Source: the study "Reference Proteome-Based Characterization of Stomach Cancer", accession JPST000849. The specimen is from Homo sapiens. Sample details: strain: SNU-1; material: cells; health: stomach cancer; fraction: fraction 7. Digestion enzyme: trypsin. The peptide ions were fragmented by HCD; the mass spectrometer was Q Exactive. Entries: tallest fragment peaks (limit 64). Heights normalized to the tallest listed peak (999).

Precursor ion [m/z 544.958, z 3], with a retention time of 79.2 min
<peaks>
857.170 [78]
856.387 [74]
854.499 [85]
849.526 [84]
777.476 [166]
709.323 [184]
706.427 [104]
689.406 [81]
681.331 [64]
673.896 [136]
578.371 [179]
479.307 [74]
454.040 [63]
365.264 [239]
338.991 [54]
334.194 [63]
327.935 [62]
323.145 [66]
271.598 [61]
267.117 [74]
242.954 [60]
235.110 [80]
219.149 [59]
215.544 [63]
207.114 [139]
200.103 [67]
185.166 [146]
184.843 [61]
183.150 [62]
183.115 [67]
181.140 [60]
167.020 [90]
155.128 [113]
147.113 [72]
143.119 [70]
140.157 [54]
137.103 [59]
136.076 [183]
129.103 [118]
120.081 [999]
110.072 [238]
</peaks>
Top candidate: GQHLSDAFAQVNPLK(+8)
Estimated confidence: 99%
Formula: C66[13C]6H113N19[15N]2O22 | Cleavages seen: 8 of 14 | Stretches of unproven order: G1-H3, L4-A7, P13-L14
Explained peaks:
<peaks>
857.170 [78] "none"
856.387 [74] "b_8"
854.499 [85] "none"
849.526 [84] "none"
777.476 [166] "y_7"
709.323 [184] "b_7"
706.427 [104] "y_6"
689.406 [81] "y_6-NH3"
681.331 [64] "a_7"
673.896 [136] "none"
578.371 [179] "y_5"
479.307 [74] "y_4"
454.040 [63] "none"
365.264 [239] "y_3"
338.991 [54] "none"
334.194 [63] "none"
327.935 [62] "none"
323.145 [66] "b_3"
271.598 [61] "none"
267.117 [74] "none"
242.954 [60] "none"
235.110 [80] "none"
219.149 [59] "none"
215.544 [63] "none"
207.114 [139] "none"
200.103 [67] "internal AQ"
185.166 [146] "none"
184.843 [61] "none"
183.150 [62] "none"
183.115 [67] "none"
181.140 [60] "none"
167.020 [90] "none"
155.128 [113] "y_1"
147.113 [72] "none"
143.119 [70] "none"
140.157 [54] "none"
137.103 [59] "none"
136.076 [183] "none"
129.103 [118] "none"
120.081 [999] "immonium F"
110.072 [238] "immonium H"
</peaks>